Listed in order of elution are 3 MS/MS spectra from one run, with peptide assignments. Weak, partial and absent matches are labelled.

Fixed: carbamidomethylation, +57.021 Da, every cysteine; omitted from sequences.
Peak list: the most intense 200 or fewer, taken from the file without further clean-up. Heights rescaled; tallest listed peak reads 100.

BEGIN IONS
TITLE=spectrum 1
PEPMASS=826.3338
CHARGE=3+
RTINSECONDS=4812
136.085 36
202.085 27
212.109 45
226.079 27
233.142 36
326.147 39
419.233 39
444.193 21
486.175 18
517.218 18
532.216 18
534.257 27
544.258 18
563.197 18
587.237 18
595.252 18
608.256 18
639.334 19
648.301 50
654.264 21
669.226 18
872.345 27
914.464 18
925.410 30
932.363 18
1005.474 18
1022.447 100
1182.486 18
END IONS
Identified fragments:
  419.233 y4
  534.257 y5 +N[Deamidated]
  648.301 y6 +N
  925.410 y8 +YN
  1022.447 y9 +P
  1182.486 y10 +C
  517.218 y5-NH3
  326.147 NPN internal
Leading candidate: YSNENPNNFNTCPYNNN[Deamidated]GNTK
ID confidence: 85%
Formula: C102H145N31O40S
Calculated mass: 2475.9986 Da
Precursor neutral mass: 2475.980 Da

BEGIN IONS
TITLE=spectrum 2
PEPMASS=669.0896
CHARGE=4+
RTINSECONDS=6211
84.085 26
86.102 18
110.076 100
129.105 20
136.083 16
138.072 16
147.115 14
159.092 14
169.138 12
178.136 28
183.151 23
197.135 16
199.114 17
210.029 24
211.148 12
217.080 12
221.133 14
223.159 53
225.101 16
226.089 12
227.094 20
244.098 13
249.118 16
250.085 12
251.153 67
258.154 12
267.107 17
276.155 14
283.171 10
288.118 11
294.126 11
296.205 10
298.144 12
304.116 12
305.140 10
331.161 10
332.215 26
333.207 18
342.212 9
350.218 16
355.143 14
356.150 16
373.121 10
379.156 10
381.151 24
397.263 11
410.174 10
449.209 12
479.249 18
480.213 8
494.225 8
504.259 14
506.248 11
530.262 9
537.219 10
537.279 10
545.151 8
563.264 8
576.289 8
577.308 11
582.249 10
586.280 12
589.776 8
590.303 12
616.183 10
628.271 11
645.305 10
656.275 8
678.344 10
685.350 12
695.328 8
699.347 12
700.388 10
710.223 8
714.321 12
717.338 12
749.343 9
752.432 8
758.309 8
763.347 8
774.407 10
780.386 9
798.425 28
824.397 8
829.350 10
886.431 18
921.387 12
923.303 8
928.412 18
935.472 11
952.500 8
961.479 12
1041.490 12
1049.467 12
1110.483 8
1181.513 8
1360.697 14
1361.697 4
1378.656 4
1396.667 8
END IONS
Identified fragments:
  147.115 y1 +K
  397.263 y3 +HL
  537.279 y15³⁺
  251.153 b2 +HL
  350.218 b3 +V
  479.249 b4 +E
  699.347 b6 +YG
  798.425 b7 +V
  935.472 b8 +H
  589.776 b10²⁺ +QD
  1378.656 b12 +VT
  530.262 b14³⁺ +PI
  129.105 y1-H2O
  590.303 y11-H2O²⁺
  332.215 b3-H2O
  780.386 b7-H2O
  1360.697 b12-H2O
  223.159 a2
  381.151 HQD internal
  449.209 VEYG internal
  480.213 VHQD internal
  1361.697 b12-H2O iso1
Leading candidate: HLVEYGVHQDVTPIATNTDGQHLK selected as M+1
ID confidence: 50%
Alternatives: HLVEYGVHQDVTPIATN[Deamidated]TDGQHLK - 15%; HLVEYGVHQDVTPIATNTDGQ[Deamidated]HLK - 15%
Source protein: Cell division protein FtsZ (ftsZ, P56097)
Residues: 45-68
Taxon: Helicobacter pylori
Precursor neutral mass: 2672.329 Da (M+1 peak)

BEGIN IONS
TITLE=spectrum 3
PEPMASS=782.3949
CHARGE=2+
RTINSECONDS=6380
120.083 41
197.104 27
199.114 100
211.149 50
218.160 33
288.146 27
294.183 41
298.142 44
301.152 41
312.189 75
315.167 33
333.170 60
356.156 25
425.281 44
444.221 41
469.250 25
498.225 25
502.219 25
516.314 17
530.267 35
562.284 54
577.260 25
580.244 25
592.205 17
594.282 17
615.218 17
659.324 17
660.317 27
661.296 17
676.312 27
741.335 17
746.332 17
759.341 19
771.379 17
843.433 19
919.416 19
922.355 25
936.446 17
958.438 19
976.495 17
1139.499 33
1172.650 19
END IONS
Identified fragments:
  333.170 y3 +N[Deamidated]AK
  562.284 y5 +TQ
  676.312 y6 +N
  919.416 y9 +GSV
  976.495 y10 +G
  1139.499 y11 +Y
  199.114 b2 +TP
  312.189 b3 +L
  425.281 b4 +L
  315.167 y3-H2O
  444.221 y4-NH3
  659.324 y6-NH3
  958.438 y10-H2O
  294.183 b3-H2O
  771.379 b8-H2O
  301.152 SVN internal
Leading candidate: TPLLYGGSVNTQN[Deamidated]AK
ID confidence: 50%
Alternatives: TPLLYGGSVNTQ[Deamidated]NAK - 20%
Positional isomers that this scan does not fully resolve.
Precursor neutral mass: 1562.775 Da

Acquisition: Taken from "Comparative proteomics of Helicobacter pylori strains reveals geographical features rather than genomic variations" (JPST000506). Digestion of the proteins employed trypsin.